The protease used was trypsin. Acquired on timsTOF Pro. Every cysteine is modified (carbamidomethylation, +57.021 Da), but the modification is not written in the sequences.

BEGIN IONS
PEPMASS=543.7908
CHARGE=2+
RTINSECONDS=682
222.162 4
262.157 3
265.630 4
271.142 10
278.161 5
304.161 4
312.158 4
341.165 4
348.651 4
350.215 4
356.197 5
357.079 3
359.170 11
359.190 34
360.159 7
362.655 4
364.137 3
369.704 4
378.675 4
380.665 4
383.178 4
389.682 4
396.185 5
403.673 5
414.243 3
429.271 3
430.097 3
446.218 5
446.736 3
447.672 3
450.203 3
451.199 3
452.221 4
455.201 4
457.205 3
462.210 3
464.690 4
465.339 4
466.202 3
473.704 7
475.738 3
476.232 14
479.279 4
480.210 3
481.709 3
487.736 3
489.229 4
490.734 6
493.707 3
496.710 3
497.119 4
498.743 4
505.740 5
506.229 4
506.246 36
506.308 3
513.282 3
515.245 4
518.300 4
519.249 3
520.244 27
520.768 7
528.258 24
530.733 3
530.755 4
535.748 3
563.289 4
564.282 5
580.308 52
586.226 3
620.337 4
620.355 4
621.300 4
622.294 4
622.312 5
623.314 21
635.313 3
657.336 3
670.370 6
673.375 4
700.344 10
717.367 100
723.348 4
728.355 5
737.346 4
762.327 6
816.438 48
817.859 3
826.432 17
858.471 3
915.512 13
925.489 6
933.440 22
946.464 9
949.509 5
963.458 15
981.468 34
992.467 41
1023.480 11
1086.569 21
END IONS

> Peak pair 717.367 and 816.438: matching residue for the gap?
A difference of 99.071 is observed; it matches valine (V), residue mass 99.068.

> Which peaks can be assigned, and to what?
y2+ at 304.161, y4+ at 580.308, y5+ at 717.367, y5++ at 359.190, y6+ at 816.438, y7+ at 915.512, b3+ at 271.142, b6+ at 620.355, y3-NH3+ at 450.203, y4-NH3+ at 563.289, y5-NH3+ at 700.344, precursor+ at 1086.569, int VHLY at 513.282

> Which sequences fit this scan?
1. GNVVHLYER	confident, 99%

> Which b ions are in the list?
b3 and b6.

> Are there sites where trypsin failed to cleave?
No missed cleavages.